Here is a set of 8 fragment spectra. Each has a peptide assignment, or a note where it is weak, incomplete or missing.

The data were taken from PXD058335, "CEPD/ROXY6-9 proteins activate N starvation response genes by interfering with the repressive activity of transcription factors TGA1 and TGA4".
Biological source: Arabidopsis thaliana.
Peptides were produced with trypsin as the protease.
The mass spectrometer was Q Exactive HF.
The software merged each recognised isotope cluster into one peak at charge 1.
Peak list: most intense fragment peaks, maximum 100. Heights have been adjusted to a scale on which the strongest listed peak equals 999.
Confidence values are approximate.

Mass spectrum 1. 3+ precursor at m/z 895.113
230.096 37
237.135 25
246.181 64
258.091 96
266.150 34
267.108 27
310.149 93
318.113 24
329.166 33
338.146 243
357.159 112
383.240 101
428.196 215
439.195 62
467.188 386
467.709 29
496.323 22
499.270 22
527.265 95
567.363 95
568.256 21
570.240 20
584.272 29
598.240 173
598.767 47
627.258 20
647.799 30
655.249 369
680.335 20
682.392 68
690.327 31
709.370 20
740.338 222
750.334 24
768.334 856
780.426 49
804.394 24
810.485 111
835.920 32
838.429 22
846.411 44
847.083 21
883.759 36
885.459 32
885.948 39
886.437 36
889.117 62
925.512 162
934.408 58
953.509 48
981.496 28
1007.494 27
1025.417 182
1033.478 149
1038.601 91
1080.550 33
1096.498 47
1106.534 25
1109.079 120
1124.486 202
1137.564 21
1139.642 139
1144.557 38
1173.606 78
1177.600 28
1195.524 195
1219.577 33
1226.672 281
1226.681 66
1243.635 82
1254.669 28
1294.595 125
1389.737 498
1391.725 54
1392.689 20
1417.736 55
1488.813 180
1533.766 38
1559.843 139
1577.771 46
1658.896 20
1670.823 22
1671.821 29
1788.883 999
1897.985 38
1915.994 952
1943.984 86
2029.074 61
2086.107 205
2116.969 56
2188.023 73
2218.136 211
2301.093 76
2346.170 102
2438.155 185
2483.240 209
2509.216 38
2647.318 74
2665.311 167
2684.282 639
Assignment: [Formyl]-TAHEMGIPC[Carbamidomethyl]VAVYSTIDKDALHVK
Confidence in the match: 0.85
Close rivals: something unlisted - 0.15
PTMs: formylation on the N-terminus and carbamidomethylation on C9
Calculated monoisotopic mass: 2682.3146 Da
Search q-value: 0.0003
Precursor neutral mass: 2682.317 Da
Fragment matches: 1915.994 [y17], 768.334 [b7], 1389.737 [y12], 467.188 [b4], 655.249 [b6], 1226.672 [y11], 338.146 [b3], 740.338 [a7], 428.196 [GIPC[Carbamidomethyl] internal], 2483.240 [y22], 2086.107 [y19], 1124.486 [b10], 1195.524 [b11], 2438.155 [b22], 1025.417 [b9], 1488.813 [y13], 925.512 [y8], 1139.642 [y10], 1559.843 [y14], 1294.595 [b12], 1109.079 [y20 2+], 357.159 [PC[Carbamidomethyl]V internal], 810.485 [y7], 2346.170 [y21], 383.240 [y3], 258.091 [PC[Carbamidomethyl] internal], 567.363 [y5], 527.265 [PC[Carbamidomethyl]VAV internal], 310.149 [a3], 1038.601 [y9], 1173.606 [y21 2+], 2301.093 [b21], 2188.023 [b20], 682.392 [y6], 246.181 [y2], 439.195 [a4], 889.117 [precursor-H2O 3+], 2029.074 [y18], 2116.969 [b19], 780.426 [y14 2+], 1096.498 [a10], 1897.985 [y17-H2O], 230.096 [PC[Carbamidomethyl]-CO internal], 1219.577 [b22 2+], 690.327 [PC[Carbamidomethyl]VAVY internal], 647.799 [b12 2+], 267.108 [HE internal], 237.135 [HV internal], 318.113 [EMG internal], 496.323 [y4], 1658.896 [y15], 627.258 [a6]

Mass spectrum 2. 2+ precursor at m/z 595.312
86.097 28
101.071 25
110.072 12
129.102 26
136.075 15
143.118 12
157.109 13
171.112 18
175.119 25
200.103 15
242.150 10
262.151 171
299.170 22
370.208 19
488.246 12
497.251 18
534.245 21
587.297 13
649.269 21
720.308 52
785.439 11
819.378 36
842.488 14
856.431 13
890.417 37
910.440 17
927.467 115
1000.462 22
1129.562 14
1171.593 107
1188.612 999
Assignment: RPGFVPASDSR selected as M+1
Confidence in the match: 0.60
Close rivals: something unlisted - 0.40
Precursor neutral mass: 1188.609 Da (M+1 peak)
Fragment matches: 1188.612 [precursor], 262.151 [y2], 927.467 [b9], 175.119 [y1], 910.440 [b9-NH3], 157.109 [y1-H2O]

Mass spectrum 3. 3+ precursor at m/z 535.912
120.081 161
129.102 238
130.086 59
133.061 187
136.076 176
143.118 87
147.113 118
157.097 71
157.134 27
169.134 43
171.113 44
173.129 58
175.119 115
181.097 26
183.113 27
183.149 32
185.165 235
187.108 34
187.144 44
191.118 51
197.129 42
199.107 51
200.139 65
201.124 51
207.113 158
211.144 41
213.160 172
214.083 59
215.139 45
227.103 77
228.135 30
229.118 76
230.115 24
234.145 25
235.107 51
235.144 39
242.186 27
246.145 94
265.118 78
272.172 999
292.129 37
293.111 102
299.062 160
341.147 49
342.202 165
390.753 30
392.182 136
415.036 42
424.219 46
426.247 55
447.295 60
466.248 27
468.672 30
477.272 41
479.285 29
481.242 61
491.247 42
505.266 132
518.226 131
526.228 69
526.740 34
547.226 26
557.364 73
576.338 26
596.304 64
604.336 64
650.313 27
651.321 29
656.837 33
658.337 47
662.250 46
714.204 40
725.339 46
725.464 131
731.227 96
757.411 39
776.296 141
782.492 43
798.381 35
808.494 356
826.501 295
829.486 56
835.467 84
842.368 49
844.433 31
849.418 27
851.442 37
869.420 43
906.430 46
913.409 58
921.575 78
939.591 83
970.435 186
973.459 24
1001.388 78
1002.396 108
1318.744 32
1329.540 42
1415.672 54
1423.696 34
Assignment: IVEYVPENS[Formyl]C[Carbamidomethyl]DPR
Confidence in the match: 0.90
PTMs: formylation on S9 and carbamidomethylation on C10
Calculated monoisotopic mass: 1604.7141 Da
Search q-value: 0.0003
Precursor neutral mass: 1604.714 Da
Fragment matches: 272.172 [y2], 185.165 [a2], 136.076 [Imm-Y], 213.160 [b2], 342.202 [b3], 776.296 [y6], 392.182 [VEY internal], 505.266 [b4], 175.119 [y1], 1002.396 [y8], 731.227 [PENS[Formyl]C[Carbamidomethyl]D internal], 604.336 [b5], 341.147 [PEN internal], 662.250 [y5], 491.247 [VEYV internal], 477.272 [a4], 547.226 [y4], 576.338 [a5]

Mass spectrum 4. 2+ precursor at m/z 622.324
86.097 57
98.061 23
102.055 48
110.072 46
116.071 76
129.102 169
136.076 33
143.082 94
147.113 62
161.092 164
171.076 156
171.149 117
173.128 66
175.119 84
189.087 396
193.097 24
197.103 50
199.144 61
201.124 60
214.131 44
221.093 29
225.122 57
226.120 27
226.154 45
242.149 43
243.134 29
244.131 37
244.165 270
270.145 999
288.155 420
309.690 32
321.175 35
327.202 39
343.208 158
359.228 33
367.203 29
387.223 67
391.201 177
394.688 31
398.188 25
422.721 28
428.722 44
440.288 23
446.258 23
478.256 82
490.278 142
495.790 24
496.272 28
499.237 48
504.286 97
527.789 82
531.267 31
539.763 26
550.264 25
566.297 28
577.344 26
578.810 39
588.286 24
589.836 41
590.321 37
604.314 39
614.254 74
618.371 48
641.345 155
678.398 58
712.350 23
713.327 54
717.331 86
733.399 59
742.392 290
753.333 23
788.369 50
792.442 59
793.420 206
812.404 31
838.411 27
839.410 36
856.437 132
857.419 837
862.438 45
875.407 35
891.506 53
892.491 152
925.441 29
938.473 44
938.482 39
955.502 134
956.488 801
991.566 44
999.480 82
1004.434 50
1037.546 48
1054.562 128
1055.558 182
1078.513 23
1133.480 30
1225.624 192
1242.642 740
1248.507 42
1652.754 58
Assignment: STVVNTHLM[Oxidation]PK selected as M+1
Confidence in the match: 0.90
PTMs: oxidation on M9
Calculated monoisotopic mass: 1241.6438 Da
Precursor neutral mass: 1242.633 Da (M+1 peak)
Fragment matches: 270.145 [b3-H2O], 288.155 [b3], 189.087 [b2], 742.392 [y6], 244.165 [y2], 1055.558 [y9 iso1], 391.201 [y3], 129.102 [y1-H2O], 161.092 [a2], 171.076 [b2-H2O], 641.345 [y5], 955.502 [y8], 856.437 [y7], 1054.562 [y9], 171.149 [VV-CO internal], 504.286 [y4], 478.256 [y8 2+], 527.789 [y9 2+], 387.223 [b4], 173.128 [TV-CO internal], 147.113 [y1], 199.144 [VV internal], 201.124 [TV internal], 678.398 [y6-CH4SO], 86.097 [Imm-L/I], 891.506 [y8-CH4SO], 1037.546 [y9-NH3], 110.072 [Imm-H], 226.154 [y2-H2O], 938.473 [y8-NH3], 428.722 [y7 2+], 327.202 [y3-CH4SO], 839.410 [y7-NH3], 321.175 [y5 2+], 359.228 [a4], 577.344 [y5-CH4SO], 398.188 [HLM[Oxidation] internal], 495.790 [y9-CH4SO 2+], 446.258 [y8-CH4SO 2+], 440.288 [y4-CH4SO]

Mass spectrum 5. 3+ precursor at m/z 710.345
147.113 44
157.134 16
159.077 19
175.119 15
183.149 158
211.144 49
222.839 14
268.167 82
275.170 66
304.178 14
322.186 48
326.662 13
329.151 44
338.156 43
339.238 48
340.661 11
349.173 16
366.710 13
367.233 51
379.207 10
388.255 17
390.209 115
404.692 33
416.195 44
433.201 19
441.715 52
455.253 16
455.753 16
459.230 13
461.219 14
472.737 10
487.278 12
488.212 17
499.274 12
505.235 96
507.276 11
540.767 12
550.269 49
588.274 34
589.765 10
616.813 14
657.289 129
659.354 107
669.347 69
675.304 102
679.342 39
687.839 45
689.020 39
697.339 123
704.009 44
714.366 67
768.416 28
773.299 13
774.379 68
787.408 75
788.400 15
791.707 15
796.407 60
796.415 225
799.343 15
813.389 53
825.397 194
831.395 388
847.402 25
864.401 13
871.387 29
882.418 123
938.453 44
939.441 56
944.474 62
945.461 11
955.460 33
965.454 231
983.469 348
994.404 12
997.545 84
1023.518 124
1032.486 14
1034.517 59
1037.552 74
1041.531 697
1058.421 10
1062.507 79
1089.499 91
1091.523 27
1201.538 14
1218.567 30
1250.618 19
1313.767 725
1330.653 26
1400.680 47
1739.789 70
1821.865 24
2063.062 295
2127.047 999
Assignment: AIHGGNFQGTPIGVSM[Carbamidomethyl]DNTR
Confidence in the match: 0.70
Close rivals: something unlisted - 0.30
Precursor neutral mass: 2128.013 Da
Fragment matches: 983.469 [b10], 965.454 [b10-H2O], 825.397 [b8], 697.339 [b7], 882.418 [b9], 390.209 [y3], 505.235 [y4], 268.167 [PIG internal], 1062.507 [b11-H2O], 1739.789 [b17], 669.347 [a7], 441.715 [b9 2+], 367.233 [PIGV internal], 550.269 [b6], 322.186 [b3], 404.692 [b8-NH3 2+], 847.402 [y15 2+], 1250.618 [b13], 433.201 [b9-NH3 2+], 488.212 [y4-NH3], 157.134 [a2], 349.173 [b7 2+], 175.119 [y1], 616.813 [b13-H2O 2+], 304.178 [b3-H2O], 1032.486 [y9-NH3], 864.401 [b9-H2O], 540.767 [b11 2+], 340.661 [b7-NH3 2+], 379.207 [b4]

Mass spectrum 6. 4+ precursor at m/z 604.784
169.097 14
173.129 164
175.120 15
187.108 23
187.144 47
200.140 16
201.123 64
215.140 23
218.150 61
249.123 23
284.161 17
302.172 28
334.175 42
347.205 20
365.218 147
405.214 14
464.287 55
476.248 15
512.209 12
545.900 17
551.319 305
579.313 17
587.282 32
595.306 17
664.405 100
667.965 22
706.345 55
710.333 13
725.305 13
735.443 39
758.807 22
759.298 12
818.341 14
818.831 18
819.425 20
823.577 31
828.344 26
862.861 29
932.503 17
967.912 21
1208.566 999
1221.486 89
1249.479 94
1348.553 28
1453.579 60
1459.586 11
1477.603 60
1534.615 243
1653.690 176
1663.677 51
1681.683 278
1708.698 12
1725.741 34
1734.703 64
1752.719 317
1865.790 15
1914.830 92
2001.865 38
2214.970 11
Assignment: SLTLSPDDNMHVEGFALSVFAK plus a calcium ion in place of two protons (+37.947 Da), site not determined
Confidence in the match: 0.90
Precursor neutral mass: 2415.107 Da
Fragment matches: 1208.566 [precursor 2+], 1752.719 [b16], 551.319 [y5], 1681.683 [b15], 1534.615 [b14], 1653.690 [a15], 173.129 [a2], 365.218 [y3], 664.405 [y6], 1249.479 [b11], 1914.830 [y17], 1221.486 [a11], 1734.703 [b16-H2O], 201.123 [b2], 218.150 [y2], 1477.603 [b13], 464.287 [y4], 1663.677 [b15-H2O], 187.144 [LT-CO internal], 334.175 [SVF internal], 735.443 [y7], 2001.865 [y18], 302.172 [b3], 1348.553 [b12], 215.140 [LT internal], 187.108 [SV internal], 758.807 [b14-H2O 2+], 667.965 [y18 3+], 967.912 [b18-H2O 2+], 347.205 [y3-H2O], 284.161 [b3-H2O], 200.140 [y2-H2O], 1865.790 [b17], 405.214 [SVFA internal], 169.097 [SV-H2O internal], 759.298 [b14-NH3 2+], 1459.586 [b13-H2O]

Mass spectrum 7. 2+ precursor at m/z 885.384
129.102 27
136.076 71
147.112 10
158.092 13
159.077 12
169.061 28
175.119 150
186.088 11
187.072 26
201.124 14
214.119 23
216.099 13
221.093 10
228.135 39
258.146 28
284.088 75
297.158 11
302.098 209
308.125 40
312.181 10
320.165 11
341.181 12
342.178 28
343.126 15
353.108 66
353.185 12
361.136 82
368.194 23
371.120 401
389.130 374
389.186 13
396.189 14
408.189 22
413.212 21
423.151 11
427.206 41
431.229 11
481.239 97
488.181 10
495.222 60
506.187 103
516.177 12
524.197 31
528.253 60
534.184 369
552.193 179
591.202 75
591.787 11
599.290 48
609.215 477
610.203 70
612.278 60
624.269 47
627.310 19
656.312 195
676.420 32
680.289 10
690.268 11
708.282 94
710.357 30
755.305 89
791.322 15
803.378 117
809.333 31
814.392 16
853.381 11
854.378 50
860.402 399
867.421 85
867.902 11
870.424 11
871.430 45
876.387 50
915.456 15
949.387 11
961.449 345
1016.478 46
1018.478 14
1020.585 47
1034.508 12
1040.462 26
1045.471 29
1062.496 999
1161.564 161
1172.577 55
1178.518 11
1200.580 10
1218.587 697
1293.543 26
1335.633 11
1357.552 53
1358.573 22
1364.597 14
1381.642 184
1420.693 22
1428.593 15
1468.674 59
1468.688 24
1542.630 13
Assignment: AGVNAS[Formyl]SDWVMESM[Oxidation]NK
Confidence in the match: 0.30
Close rivals: AGVNASS[Formyl]DWVMESM[Oxidation]NK - 0.10; something unlisted - 0.60
Localization is not certain.
Precursor neutral mass: 1768.753 Da
Fragment matches for the leading candidate: 755.305 [y6], 495.222 [y4], 1357.552 [y11], 876.387 [precursor-H2O 2+], 854.378 [y7], 624.269 [y5], 228.135 [b3], 342.178 [b4], 129.102 [y1-H2O], 1040.462 [y8], 1293.543 [y11-CH4SO], 408.189 [y3], 413.212 [b5], 1428.593 [y12], 396.189 [b5-NH3], 1542.630 [y13], 853.381 [precursor-CH4SO 2+], 1178.518 [y10-CH4SO], 431.229 [y4-CH4SO], 147.112 [y1]

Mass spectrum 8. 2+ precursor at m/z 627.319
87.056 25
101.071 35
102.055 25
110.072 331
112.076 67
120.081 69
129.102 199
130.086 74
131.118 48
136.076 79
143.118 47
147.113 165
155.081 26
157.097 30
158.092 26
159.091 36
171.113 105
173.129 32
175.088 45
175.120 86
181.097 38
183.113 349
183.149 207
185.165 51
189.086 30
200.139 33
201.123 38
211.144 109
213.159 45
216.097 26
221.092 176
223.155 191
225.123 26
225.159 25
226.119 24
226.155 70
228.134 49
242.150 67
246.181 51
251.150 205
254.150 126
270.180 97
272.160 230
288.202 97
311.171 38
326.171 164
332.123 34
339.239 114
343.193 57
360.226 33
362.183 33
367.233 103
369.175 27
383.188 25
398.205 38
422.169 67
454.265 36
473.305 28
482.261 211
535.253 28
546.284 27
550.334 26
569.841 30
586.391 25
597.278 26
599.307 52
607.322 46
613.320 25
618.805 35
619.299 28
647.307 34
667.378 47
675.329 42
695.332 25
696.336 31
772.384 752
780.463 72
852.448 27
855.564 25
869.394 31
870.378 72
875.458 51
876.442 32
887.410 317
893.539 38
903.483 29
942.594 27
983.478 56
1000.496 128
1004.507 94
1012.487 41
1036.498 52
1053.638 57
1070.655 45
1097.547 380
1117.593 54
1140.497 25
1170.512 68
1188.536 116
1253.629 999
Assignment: K[Formyl]PIDPEEELR
Confidence in the match: 0.85
Close rivals: [Formyl]-KPIDPEEELR - 0.05
Localization is not certain.
PTMs: formylation on K1
Calculated monoisotopic mass: 1252.6299 Da
Precursor neutral mass: 1252.623 Da
Fragment matches for the leading candidate: 1253.629 [precursor], 772.384 [y6], 1097.547 [y9], 887.410 [y7], 482.261 [b4], 129.102 [a1], 326.171 [PID internal], 1000.496 [y8], 254.150 [b2], 339.239 [a3], 367.233 [b3], 288.202 [y2], 175.120 [y1], 870.378 [y7-NH3], 226.155 [a2], 675.329 [y5], 454.265 [a4], 618.805 [precursor-NH3 2+], 869.394 [y7-H2O], 546.284 [y4], 158.092 [y1-NH3], 102.055 [Imm-E]